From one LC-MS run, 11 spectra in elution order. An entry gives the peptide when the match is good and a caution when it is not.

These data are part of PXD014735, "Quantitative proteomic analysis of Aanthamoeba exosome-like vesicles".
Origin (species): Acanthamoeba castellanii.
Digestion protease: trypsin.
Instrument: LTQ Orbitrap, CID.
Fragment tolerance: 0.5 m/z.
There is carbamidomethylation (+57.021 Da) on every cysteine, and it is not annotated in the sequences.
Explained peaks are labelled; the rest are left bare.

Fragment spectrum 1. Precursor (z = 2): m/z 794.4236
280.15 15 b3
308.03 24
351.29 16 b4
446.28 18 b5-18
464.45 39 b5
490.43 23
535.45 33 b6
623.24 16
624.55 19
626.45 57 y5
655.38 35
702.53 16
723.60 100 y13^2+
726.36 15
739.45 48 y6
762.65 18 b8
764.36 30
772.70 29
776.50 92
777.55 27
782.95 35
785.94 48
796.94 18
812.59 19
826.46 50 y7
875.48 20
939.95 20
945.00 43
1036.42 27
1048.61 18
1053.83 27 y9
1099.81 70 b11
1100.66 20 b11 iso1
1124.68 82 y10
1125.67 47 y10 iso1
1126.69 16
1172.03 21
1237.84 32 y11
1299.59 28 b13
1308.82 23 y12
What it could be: {"AAHAIANLSLHAENR": "99%"}
Bonds covered: 10 of 14

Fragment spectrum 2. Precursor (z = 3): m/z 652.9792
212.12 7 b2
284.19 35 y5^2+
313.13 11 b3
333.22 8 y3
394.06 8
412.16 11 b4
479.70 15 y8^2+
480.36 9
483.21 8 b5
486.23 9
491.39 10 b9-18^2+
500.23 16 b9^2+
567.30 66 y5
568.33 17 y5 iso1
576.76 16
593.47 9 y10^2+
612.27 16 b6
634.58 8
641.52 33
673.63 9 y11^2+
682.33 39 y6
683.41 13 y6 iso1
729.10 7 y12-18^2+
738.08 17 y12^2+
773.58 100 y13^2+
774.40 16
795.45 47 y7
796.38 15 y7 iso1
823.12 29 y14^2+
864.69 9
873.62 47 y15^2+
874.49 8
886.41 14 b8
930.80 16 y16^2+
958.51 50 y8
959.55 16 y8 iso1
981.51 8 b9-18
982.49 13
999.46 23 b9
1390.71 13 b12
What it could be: {"PNTVAECNIYLDPHSAR": "99%"}
Bonds covered: 13 of 16

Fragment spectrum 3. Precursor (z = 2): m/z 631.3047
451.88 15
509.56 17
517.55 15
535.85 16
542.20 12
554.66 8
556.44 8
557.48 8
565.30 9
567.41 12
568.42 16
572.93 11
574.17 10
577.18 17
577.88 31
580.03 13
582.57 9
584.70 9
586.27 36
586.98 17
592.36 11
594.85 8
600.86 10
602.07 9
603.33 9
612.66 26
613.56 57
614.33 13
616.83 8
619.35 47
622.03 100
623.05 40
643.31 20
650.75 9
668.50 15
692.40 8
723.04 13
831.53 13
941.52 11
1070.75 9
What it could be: no confident match

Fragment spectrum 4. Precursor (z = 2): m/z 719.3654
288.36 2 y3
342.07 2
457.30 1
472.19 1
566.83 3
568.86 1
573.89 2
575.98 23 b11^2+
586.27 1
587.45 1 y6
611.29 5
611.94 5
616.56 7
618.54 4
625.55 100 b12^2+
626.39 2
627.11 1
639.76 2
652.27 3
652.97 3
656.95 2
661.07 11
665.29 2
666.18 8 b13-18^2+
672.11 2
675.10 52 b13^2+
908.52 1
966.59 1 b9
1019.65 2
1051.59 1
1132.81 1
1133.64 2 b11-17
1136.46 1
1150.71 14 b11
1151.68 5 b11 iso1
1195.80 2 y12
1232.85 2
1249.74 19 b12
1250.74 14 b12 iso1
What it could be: {"ELVDEHGADALVVA": "99%"}
Bonds covered: 6 of 13

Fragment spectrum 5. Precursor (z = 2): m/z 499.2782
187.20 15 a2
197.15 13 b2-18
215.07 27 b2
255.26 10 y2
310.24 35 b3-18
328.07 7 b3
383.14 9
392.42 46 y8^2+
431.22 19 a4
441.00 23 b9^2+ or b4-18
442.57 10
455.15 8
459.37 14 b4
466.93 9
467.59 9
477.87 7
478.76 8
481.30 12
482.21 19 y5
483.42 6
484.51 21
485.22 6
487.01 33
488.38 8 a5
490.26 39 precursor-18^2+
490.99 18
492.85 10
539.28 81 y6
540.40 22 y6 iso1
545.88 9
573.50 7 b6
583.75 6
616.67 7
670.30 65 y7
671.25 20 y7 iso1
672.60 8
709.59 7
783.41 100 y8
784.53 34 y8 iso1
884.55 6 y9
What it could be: {"ITIMGGAVHV": "99%"}
Bonds covered: 7 of 9

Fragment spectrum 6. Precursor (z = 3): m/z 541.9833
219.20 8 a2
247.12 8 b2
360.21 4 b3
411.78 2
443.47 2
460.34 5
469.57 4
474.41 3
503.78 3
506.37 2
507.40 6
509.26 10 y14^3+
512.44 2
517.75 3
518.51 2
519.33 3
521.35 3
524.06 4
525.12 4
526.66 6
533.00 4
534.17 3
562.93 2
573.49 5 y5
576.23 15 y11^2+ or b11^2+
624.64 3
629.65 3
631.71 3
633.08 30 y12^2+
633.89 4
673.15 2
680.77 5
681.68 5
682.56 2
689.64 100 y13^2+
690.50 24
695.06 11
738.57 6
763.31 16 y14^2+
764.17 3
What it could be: {"VFLNGGVHQVVSVIR": "99%"}
Bonds covered: 4 of 14

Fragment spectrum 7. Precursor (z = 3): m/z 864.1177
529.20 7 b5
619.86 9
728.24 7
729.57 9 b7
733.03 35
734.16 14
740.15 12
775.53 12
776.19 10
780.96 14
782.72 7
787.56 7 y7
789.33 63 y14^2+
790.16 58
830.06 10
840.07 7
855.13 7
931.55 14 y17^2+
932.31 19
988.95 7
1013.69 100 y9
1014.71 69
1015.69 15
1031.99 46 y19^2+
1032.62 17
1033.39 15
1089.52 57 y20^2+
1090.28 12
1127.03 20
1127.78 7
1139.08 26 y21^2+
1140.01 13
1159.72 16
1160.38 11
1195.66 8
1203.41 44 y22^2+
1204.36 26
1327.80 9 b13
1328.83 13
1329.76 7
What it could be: {"GKEVDSLDAVLEAHLPEAELAEVR": "90%"}
Bonds covered: 9 of 23

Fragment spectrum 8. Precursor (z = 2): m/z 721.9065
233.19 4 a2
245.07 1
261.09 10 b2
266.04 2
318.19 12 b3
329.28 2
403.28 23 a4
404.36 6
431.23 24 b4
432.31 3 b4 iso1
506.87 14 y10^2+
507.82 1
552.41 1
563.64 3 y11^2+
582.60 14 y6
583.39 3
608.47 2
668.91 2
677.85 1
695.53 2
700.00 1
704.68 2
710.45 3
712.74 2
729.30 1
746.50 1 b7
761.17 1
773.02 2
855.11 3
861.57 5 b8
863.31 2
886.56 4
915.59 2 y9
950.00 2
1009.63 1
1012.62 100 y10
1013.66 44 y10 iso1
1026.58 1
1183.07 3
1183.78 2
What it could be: {"FLGIPFADPPLGAK": "90%"}
Bonds covered: 6 of 13

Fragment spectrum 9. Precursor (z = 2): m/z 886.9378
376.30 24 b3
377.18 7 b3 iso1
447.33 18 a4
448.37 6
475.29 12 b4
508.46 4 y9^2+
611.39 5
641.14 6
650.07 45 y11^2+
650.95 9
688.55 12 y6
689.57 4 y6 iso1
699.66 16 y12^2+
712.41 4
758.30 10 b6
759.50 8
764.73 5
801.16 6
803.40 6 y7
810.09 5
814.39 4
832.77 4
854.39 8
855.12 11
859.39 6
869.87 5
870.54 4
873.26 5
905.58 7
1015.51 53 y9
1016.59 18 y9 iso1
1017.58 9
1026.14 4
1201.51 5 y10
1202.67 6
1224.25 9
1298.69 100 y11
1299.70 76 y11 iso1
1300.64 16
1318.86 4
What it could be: {"FIDVPWPDDPTAIMR": "99%"}
Bonds covered: 6 of 14

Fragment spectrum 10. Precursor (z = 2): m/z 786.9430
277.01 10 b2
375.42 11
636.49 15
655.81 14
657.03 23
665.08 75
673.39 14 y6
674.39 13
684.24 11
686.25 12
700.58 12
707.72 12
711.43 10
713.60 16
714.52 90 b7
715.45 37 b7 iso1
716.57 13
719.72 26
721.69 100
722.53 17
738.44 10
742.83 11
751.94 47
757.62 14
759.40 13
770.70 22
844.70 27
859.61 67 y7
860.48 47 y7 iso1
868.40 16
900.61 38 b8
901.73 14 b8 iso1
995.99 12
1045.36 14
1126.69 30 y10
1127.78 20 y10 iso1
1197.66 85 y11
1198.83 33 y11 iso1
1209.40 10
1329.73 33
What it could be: {"YIVAPAVWNSQVLI": "75%"}

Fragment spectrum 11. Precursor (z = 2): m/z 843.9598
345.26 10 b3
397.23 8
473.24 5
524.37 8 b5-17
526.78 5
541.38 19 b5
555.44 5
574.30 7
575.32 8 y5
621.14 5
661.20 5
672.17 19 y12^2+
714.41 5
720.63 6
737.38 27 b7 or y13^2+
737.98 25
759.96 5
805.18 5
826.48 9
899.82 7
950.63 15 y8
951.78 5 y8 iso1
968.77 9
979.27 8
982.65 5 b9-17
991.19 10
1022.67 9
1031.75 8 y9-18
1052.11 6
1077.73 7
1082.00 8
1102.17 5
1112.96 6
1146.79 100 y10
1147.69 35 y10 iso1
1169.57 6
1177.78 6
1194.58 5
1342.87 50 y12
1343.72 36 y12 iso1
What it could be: {"VNMPVPVFDISDLLK": "75%"}